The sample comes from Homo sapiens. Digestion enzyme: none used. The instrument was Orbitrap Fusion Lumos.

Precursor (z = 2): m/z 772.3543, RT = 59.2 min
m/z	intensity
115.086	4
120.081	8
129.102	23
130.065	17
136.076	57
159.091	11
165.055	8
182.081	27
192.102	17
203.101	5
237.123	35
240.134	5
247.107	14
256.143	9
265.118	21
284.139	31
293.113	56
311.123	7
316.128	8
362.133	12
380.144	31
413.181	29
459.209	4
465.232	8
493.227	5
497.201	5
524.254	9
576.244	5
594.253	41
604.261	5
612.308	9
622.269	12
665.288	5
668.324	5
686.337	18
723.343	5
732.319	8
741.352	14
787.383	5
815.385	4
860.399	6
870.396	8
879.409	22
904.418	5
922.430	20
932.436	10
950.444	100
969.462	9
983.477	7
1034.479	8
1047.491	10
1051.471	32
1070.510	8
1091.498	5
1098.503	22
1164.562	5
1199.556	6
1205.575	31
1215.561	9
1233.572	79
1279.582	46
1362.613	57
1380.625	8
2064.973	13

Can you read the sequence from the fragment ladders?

Precursor at m/z 772.3543 and 2+, hence neutral mass 1542.694 Da.

y ladder, read from the C-terminal end, beginning with water plus a proton (19.018):
y1 182.081: +163.063 = Y
y2 311.123: +129.042 = E
y3 497.201: +186.078 = W
y4 594.253: +97.052 = P
y5 665.288: +71.035 = A
y7 922.430: +257.142 = possibly E + K, or R + T (order not shown)
y8 1051.471: +129.041 = E
y9 1164.562: +113.091 = L/I
y10 1279.582: +115.020 = D
y11 1380.625: +101.043 = T
From the last y ion up to MH+: 163.08 = Y

Stepping through the b ions from the N-terminus, beginning from a proton (1.007):
b2 265.118: +264.111 = possibly T + Y (order not shown)
b3 380.144: +115.026 = D
b4 493.227: +113.083 = L/I
b5 622.269: +129.042 = E
b7 879.409: +257.140 = possibly E + K, or R + T (order not shown)
b8 950.444: +71.035 = A
b9 1047.491: +97.047 = P
b10 1233.572: +186.081 = W
b11 1362.613: +129.041 = E
Gap between the last b ion and the whole peptide (MH+, less water): 163.08 = Y

What the steps support is YTDLE{257.140}APWEY; they leave the rest open. Each L may be isoleucine.

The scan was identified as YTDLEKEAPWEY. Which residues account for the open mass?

257.140: KE, 257.138 by calculation
Calculated mass 1542.688 Da; observed 1542.694 Da.

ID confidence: 99%
Matched peaks: 950.444 (b(8)), 1233.572 (b(10)), 136.076 (imm(Y)), 1362.613 (b(11)), 293.113 (y(2)-H2O), 1279.582 (y(10)), 594.253 (y(4)), 237.123 (a(2)), 1051.471 (y(8)), 380.144 (b(3)), 284.139 (int. PW), 1205.575 (a(10)), 413.181 (int. PWE), 182.081 (y(1)), 879.409 (b(7)), 265.118 (b(2)), 922.430 (y(7)), 247.107 (b(2)-H2O), 622.269 (b(5)), 362.133 (b(3)-H2O), 159.091 (imm(W)), 932.436 (b(8)-H2O), 1047.491 (b(9)), 1215.561 (b(10)-H2O), 524.254 (b(9)(2+)), 256.143 (int. PW-CO), 1380.625 (y(11)), 316.128 (int. WE), 465.232 (a(4)), 311.123 (y(2)), 904.418 (y(7)-H2O), 1164.562 (y(9)), 665.288 (y(5)), 576.244 (y(4)-H2O), 497.201 (y(3)), 604.261 (b(5)-H2O), 493.227 (b(4)), 459.209 (int. TDLE)